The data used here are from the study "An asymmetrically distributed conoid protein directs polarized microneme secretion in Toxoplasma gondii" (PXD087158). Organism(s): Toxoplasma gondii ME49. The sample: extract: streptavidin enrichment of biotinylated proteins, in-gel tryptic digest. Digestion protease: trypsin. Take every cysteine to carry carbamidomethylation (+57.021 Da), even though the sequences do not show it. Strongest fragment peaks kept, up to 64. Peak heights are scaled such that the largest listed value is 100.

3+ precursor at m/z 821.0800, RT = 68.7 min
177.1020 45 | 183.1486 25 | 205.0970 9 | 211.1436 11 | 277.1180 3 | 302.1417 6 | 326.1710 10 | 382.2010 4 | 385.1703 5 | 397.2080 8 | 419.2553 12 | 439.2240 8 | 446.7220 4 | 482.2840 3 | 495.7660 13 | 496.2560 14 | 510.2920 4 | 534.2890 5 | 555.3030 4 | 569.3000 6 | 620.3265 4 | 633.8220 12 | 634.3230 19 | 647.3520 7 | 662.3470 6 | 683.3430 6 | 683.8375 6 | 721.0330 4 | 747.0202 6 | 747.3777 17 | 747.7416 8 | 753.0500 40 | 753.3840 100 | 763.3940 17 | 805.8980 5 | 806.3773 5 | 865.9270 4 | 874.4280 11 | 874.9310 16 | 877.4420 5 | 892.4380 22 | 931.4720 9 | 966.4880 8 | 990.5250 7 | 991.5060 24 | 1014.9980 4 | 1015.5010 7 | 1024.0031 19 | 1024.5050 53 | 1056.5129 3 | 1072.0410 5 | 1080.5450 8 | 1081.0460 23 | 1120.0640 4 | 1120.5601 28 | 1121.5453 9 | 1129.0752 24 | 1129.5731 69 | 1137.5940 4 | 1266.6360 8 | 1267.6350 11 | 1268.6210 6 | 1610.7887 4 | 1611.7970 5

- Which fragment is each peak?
  a2 177.1020; b2 205.0970; internal PID 326.1710; y7++ 382.2010; internal PIDA 397.2080; y8++ 446.7220; y9++ 496.2560; internal PIDAL 510.2920; y5 534.2890; internal PIDALH 647.3520; y6 662.3470; y20+++ 753.0500; y20+++ isotope 753.3840; y7 763.3940; y14++ 805.8980; y15++ 874.4280; y15++ isotope 874.9310; y8 892.4380; y17++ 966.4880; y9 991.5060; y18-H2O++ 1014.9980; y18-H2O++ isotope 1015.5010; y18++ 1024.0031; y19-NH3++ 1072.0410; y19++ 1080.5450; y20-H2O++ 1120.0640; y20++ 1129.0752; y14 1610.7887; y14 isotope 1611.7970

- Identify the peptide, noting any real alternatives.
  GFPIDALHTELFEVETQDGSKK
Confidence in the match: 0.99
Other contenders: none